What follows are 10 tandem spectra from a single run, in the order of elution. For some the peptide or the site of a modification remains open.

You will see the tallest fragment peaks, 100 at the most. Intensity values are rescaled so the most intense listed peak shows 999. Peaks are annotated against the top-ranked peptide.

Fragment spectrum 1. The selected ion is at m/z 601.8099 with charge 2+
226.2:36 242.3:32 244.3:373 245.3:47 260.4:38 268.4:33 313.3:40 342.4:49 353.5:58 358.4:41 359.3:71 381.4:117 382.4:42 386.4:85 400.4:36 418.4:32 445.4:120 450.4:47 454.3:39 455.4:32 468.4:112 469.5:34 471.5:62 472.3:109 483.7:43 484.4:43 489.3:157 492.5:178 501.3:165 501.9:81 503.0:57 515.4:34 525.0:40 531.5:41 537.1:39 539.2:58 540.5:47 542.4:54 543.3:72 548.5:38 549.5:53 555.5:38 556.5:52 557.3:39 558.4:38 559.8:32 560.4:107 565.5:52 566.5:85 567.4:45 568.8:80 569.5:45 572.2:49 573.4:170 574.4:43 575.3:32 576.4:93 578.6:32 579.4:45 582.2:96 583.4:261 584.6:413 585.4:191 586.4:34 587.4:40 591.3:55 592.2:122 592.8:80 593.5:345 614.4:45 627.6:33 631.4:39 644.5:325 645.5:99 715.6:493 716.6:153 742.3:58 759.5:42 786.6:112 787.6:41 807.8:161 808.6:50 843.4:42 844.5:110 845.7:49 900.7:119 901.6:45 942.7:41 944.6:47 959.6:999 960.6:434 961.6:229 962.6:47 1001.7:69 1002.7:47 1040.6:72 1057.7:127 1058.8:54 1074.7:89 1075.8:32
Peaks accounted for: {"244.3": "y2", "359.3": "y3", "381.4": "y6^2", "1074.7": "y9", "242.3": "b2", "313.3": "b3", "555.5": "b5", "844.5": "b7", "959.6": "b8", "226.2": "y2-H2O", "944.6": "y8-NH3", "845.7": "b7 iso1", "960.6": "b8 iso1", "1075.8": "y9 iso1"}
Peptide matches:
  KIAELC[Propionamide]DDPK (45%)
Precursor neutral mass: 1201.605 Da

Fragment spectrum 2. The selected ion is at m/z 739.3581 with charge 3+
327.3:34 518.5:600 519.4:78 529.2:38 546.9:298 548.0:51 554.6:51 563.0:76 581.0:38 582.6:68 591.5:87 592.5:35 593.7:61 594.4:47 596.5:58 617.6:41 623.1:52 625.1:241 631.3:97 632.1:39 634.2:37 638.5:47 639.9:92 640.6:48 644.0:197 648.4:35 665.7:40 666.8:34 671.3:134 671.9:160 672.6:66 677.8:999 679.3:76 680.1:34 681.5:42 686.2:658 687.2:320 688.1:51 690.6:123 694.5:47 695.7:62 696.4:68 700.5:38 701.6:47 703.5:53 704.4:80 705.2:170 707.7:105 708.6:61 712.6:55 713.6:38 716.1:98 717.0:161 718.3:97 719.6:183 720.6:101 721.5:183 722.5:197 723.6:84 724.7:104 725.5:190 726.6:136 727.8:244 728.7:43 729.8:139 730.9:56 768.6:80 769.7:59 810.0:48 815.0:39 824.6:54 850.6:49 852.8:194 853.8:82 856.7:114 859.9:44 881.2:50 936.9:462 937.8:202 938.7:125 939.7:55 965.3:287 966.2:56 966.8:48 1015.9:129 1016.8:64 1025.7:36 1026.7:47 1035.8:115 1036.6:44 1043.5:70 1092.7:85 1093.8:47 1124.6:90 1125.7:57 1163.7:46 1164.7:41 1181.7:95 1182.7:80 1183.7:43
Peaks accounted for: no ion series assigned
Peptide matches: unidentified
Precursor neutral mass: 2215.052 Da

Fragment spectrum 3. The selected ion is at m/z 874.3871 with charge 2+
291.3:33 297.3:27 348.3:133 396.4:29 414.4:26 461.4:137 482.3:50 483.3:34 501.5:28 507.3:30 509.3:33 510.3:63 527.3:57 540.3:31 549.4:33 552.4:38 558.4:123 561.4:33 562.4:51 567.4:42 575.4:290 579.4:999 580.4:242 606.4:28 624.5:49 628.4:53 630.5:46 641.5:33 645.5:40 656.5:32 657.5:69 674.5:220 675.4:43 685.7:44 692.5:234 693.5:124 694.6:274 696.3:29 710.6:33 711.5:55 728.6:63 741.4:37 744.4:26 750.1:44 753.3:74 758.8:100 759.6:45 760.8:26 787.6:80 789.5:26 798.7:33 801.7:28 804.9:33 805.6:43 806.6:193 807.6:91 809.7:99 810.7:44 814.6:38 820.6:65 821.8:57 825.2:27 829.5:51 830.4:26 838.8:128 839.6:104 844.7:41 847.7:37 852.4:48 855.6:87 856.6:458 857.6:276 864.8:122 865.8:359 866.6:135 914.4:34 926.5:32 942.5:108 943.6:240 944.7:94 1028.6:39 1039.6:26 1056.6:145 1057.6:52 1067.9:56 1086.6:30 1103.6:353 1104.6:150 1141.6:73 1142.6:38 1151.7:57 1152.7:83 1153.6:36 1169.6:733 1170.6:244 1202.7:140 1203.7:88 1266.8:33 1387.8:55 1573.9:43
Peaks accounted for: {"482.3": "y4", "579.4": "y5", "692.5": "y6", "806.6": "y7", "943.6": "y8", "1103.6": "y9", "552.4": "y9^2", "1202.7": "y10", "1387.8": "y12", "694.6": "y12^2", "758.8": "y13^2", "645.5": "b6", "942.5": "b8", "1056.6": "b9", "1169.6": "b10", "1266.8": "b11", "561.4": "y5-H2O", "562.4": "y5-NH3", "674.5": "y6-H2O", "789.5": "y7-NH3", "926.5": "y8-NH3", "1086.6": "y9-NH3", "628.4": "b6-NH3", "1141.6": "a10", "787.6": "y14^2 or b14^2", "865.8": "p-H2O^2", "580.4": "y5 iso1", "693.5": "y6 iso1", "807.6": "y7 iso1", "944.7": "y8 iso1", "1057.6": "b9 iso1", "1104.6": "y9 iso1", "1170.6": "b10 iso1", "1203.7": "y10 iso1"}
Peptide matches:
  C[Propionamide]GEGQVC[Carbamidomethyl]HNLPGSYR (75%)
Precursor neutral mass: 1746.760 Da

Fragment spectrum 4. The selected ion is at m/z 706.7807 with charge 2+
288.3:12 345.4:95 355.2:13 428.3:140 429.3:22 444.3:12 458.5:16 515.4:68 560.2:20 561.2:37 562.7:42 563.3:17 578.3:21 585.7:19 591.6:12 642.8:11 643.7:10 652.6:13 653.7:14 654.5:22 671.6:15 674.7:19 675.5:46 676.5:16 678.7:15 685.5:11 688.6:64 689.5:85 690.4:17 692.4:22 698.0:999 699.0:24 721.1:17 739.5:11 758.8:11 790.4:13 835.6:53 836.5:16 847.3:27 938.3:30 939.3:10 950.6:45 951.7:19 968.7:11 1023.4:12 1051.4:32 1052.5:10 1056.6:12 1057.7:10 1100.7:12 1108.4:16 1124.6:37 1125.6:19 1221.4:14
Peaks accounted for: {"345.4": "y3", "515.4": "y5", "675.5": "y6", "835.6": "y7", "950.6": "y8", "1124.6": "y9", "578.3": "b4", "561.2": "b4-NH3", "938.3": "b7-NH3", "1051.4": "b8-NH3", "698.0": "p-H2O^2", "676.5": "y6 iso1", "836.5": "y7 iso1", "939.3": "b7-NH3 iso1", "951.7": "y8 iso1", "1052.5": "b8-NH3 iso1"}
Peptide matches:
  QC[Carbamidomethyl]C[Propionamide]DC[Carbamidomethyl]C[Carbamidomethyl]GLGLR (90%)
Error: +0.2 ppm
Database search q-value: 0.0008
Protein's organism: Homo sapiens
Precursor neutral mass: 1411.547 Da

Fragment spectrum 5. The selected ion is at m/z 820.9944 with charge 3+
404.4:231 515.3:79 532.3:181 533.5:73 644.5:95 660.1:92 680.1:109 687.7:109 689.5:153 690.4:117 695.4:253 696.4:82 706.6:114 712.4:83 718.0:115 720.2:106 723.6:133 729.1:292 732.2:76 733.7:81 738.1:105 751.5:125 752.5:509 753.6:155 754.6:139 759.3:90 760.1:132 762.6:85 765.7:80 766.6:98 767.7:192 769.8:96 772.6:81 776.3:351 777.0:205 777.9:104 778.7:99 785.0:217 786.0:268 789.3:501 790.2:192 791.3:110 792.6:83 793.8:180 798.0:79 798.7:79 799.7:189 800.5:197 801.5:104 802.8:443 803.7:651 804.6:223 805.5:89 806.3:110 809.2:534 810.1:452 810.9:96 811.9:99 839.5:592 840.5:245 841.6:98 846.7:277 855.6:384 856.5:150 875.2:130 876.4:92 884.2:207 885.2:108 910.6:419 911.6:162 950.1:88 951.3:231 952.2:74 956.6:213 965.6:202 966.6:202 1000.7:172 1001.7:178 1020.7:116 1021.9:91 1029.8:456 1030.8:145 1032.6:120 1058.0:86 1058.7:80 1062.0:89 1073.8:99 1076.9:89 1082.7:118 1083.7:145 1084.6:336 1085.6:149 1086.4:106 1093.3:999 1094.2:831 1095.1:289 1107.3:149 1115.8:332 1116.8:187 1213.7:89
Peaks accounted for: {"404.4": "y4", "695.4": "y6", "752.5": "y7", "839.5": "y8", "910.6": "y9", "1084.6": "y10", "687.7": "y12^2", "738.1": "y13^2", "1082.7": "y20^2", "689.5": "b12^2", "776.3": "b13^2", "855.6": "b15^2", "884.2": "b16^2", "965.6": "b17^2", "1029.8": "b18^2", "1115.8": "b20^2", "515.3": "y5-NH3", "696.4": "y6 iso1", "753.6": "y7 iso1", "840.5": "y8 iso1", "911.6": "y9 iso1", "1085.6": "y10 iso1"}
Peptide matches:
  C[Carbamidomethyl]HPGTGVDYTC[Carbamidomethyl]EC[Propionamide]ASGYQGDGR (90%)
Error: +3.4 ppm
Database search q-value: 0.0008
Protein's organism: Homo sapiens
Precursor neutral mass: 2459.961 Da

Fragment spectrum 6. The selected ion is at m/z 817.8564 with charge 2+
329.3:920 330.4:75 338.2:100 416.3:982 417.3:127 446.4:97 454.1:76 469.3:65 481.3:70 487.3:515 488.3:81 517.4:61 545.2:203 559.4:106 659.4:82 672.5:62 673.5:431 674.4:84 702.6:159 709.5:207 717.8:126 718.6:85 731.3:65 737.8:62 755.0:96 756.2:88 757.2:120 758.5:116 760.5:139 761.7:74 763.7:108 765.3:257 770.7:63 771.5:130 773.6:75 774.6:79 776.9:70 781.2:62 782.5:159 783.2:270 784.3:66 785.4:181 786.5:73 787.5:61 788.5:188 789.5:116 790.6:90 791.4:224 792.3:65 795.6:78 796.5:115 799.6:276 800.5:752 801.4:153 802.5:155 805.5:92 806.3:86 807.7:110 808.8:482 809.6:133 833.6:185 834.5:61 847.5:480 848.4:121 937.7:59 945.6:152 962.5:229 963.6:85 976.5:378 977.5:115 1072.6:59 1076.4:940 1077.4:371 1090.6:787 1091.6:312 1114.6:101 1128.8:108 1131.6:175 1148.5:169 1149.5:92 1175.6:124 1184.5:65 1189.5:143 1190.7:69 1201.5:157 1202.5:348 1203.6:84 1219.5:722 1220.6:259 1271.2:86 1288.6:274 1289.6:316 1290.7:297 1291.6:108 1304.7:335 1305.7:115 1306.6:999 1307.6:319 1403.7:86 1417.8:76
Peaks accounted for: {"329.3": "y3", "416.3": "y4", "487.3": "y5", "673.5": "y6", "847.5": "y7", "976.5": "y8", "1090.6": "y9", "1189.5": "y10", "1304.7": "y11", "1417.8": "y12", "709.5": "y12^2", "446.4": "b4", "545.2": "b5", "659.4": "b6", "788.5": "b7", "962.5": "b8", "1148.5": "b9", "1219.5": "b10", "1306.6": "b11", "1403.7": "b12", "469.3": "y5-H2O", "1072.6": "y9-H2O", "771.5": "b7-NH3", "1131.6": "b9-NH3", "1201.5": "b10-H2O", "1288.6": "b11-H2O", "1289.6": "b11-NH3", "517.4": "a5", "808.8": "p-H2O^2", "417.3": "y4 iso1", "488.3": "y5 iso1", "674.4": "y6 iso1", "789.5": "b7 iso1", "848.4": "y7 iso1", "963.6": "b8 iso1", "977.5": "y8 iso1", "1091.6": "y9 iso1", "1149.5": "b9 iso1", "1190.7": "y10 iso1", "1220.6": "b10 iso1", "1290.7": "b11-NH3 iso1", "1305.7": "y11 iso1", "1307.6": "b11 iso1"}
Peptide matches:
  GC[Carbamidomethyl]IDVNEC[Propionamide]WASPGR (90%)
Error: +0.3 ppm
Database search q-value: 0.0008
Protein's organism: Homo sapiens
Precursor neutral mass: 1633.698 Da

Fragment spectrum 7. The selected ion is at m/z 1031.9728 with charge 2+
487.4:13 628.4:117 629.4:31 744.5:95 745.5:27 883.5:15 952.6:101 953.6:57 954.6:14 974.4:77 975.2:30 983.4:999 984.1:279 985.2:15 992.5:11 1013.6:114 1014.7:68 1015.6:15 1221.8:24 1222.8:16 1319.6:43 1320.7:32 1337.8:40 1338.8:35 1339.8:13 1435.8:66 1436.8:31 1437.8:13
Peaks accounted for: {"487.4": "y4", "744.5": "y7", "1013.6": "y10", "1435.8": "y14", "628.4": "b5", "883.5": "b8", "1319.6": "b12", "1337.8": "y14-H3PO4", "952.6": "b9-H3PO4", "1221.8": "b12-H3PO4", "983.4": "p-H3PO4^2", "629.4": "b5 iso1", "745.5": "y7 iso1", "953.6": "b9-H3PO4 iso1", "1014.7": "y10 iso1", "1222.8": "b12-H3PO4 iso1", "1436.8": "y14 iso1"}
Peptide matches:
  GWLRDPSAS[Phospho]PGDAGEQAIR (85%)
Error: +2.0 ppm
Protein's organism: Homo sapiens
Precursor neutral mass: 2061.931 Da

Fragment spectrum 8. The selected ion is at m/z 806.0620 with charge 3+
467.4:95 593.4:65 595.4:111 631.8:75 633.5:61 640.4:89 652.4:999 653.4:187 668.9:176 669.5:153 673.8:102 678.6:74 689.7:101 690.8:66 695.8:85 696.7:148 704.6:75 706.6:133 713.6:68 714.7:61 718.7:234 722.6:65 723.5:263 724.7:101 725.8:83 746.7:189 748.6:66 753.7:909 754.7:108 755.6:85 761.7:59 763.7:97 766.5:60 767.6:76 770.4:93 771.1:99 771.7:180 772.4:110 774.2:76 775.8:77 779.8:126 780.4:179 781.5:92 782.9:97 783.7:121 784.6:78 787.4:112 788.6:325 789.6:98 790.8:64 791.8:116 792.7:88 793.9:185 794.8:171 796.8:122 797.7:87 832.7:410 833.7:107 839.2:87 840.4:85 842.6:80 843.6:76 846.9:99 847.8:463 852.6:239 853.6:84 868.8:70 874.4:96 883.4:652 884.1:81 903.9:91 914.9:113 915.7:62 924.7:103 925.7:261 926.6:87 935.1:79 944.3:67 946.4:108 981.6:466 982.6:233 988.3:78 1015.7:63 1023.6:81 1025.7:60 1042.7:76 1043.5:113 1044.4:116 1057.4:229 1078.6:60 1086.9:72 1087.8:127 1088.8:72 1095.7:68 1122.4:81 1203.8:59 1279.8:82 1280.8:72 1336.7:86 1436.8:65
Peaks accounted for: {"467.4": "y3", "595.4": "y4", "652.4": "y5", "753.7": "y6", "852.6": "y7", "981.6": "y8", "633.5": "y11^2", "746.7": "y13^2", "847.8": "y15^2", "723.5": "b7", "925.7": "b9", "1279.8": "b12", "640.4": "b12^2", "718.7": "b14^2", "782.9": "b15^2", "832.7": "b16^2", "883.4": "b17^2", "1057.4": "b20^2", "593.4": "b6-NH3", "774.2": "b15-H2O^2", "653.4": "y5 iso1", "724.7": "b7 iso1", "754.7": "y6 iso1", "853.6": "y7 iso1", "926.6": "b9 iso1", "982.6": "y8 iso1", "1280.8": "b12 iso1"}
Peptide matches:
  QGPVN[Deamidated]LLSDPEQGVEVTGQYER (60%)
  Q[Deamidated]GPVNLLSDPEQGVEVTGQYER (30%)
Protein's organism: Homo sapiens
Precursor neutral mass: 2415.164 Da

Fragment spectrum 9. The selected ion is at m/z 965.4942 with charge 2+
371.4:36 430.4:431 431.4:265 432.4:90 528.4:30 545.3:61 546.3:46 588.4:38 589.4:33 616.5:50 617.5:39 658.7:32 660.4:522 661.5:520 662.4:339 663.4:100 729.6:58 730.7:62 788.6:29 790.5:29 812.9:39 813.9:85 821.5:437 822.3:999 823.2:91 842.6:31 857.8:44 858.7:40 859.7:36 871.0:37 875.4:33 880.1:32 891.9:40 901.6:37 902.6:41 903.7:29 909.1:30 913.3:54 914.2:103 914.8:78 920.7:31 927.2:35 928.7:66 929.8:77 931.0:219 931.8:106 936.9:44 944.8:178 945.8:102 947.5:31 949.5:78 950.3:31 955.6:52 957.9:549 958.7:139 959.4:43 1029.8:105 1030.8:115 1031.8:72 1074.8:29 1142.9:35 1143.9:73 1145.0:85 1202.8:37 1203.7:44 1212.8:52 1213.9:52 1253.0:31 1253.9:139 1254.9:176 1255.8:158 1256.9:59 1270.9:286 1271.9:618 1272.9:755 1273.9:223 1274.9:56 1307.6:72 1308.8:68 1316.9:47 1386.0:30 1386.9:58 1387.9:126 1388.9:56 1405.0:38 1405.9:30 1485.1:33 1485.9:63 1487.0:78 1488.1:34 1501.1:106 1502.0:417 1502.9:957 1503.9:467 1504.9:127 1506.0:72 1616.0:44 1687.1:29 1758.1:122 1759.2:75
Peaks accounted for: no ion series assigned
Peptide matches: unknown
Precursor neutral mass: 1928.974 Da

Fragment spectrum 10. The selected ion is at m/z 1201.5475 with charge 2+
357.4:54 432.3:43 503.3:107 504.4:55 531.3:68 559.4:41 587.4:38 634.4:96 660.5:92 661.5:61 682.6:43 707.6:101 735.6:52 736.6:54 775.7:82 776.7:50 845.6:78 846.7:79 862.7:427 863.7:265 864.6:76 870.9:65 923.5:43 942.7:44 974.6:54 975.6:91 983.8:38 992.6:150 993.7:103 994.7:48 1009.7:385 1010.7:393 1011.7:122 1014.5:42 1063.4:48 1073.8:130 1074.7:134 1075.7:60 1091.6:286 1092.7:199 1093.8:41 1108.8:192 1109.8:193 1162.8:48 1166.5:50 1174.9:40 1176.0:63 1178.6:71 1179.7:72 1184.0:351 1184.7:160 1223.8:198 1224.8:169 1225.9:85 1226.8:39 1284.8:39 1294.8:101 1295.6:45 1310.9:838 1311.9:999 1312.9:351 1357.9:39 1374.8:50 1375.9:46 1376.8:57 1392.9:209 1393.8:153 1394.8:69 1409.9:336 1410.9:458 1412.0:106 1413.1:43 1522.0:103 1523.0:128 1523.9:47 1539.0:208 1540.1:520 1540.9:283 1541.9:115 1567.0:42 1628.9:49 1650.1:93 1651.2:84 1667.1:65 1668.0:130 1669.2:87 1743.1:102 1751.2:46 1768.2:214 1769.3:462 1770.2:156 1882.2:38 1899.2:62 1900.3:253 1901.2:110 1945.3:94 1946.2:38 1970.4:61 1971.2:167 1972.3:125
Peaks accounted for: {"357.4": "y3", "559.4": "y5", "660.5": "y6", "775.7": "y7", "862.7": "y8", "1009.7": "y9", "1108.8": "y10", "1223.8": "y11", "1310.9": "y12", "1409.9": "y13", "1539.0": "y14", "1667.1": "y15", "1768.2": "y16", "1899.2": "y17", "504.4": "b4", "736.6": "b6", "1179.7": "b10", "1294.8": "b11", "1393.8": "b12", "845.6": "y8-NH3", "992.6": "y9-NH3", "1392.9": "y13-NH3", "1522.0": "y14-NH3", "1650.1": "y15-NH3", "975.6": "b8-H2O", "1074.7": "b9-H2O", "1376.8": "b12-NH3", "776.7": "y7 iso1", "863.7": "y8 iso1", "993.7": "y9-NH3 iso1", "1224.8": "y11 iso1", "1394.8": "b12 iso1", "1651.2": "y15-NH3 iso1"}
Peptide matches:
  [Formyl]-M[Oxidation]QEAMTQEVSDVFSDTTTPIK (45%)
  [Formyl]-MQEAM[Oxidation]TQEVSDVFSDTTTPIK (10%)
Precursor neutral mass: 2401.080 Da

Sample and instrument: The specimen is from Homo sapiens. Sample details: material: carotid atherosclerotic plaque tissue; clinical group: carotid atherosclerosis; method: SDS-PAGE in-gel tryptic digest, label-free LC-MS/MS; fraction: gel band 4. Digestion protease: trypsin. Dissociation method: CID. Fragment masses are of low resolution, good to about 0.5 m/z.